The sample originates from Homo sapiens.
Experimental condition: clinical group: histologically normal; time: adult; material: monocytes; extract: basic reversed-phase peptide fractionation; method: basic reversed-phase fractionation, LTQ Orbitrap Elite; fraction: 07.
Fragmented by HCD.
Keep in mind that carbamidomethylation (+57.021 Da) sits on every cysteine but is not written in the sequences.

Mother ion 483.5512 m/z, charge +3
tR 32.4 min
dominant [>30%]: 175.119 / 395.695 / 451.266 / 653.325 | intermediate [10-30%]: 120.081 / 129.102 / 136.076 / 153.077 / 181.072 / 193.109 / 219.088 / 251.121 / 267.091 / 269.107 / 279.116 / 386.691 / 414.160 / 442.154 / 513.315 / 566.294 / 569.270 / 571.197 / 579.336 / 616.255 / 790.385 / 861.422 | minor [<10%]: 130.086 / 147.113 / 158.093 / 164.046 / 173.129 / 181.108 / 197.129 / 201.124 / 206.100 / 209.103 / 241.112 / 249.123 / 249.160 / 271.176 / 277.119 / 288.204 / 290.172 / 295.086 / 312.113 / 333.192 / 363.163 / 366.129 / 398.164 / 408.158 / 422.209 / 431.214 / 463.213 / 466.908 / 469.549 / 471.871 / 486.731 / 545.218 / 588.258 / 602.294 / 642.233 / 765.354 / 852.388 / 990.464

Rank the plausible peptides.
(carb)-HMFEAHSDYIR, 99%

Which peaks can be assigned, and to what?
120.081  imm(F)
136.076  imm(Y)
153.077  a(1)
158.093  y(1)-17
175.119  y(1)
181.072  b(1)
181.108  int. AH-28
209.103  int. AH
249.123  int. FE-28
251.121  int. MF-28
271.176  y(2)-17
277.119  int. FE
279.116  int. MF
288.204  y(2)
312.113  b(2)
366.129  int. SDY
386.691  y(6)-18^2
395.695  y(6)^2
408.158  int. MFE
422.209  y(7)-18^2
431.214  y(7)^2
451.266  y(3)
486.731  y(8)-18^2
566.294  y(4)
569.270  y(9)^2
653.325  y(5)
790.385  y(6)
861.422  y(7)
990.464  y(8)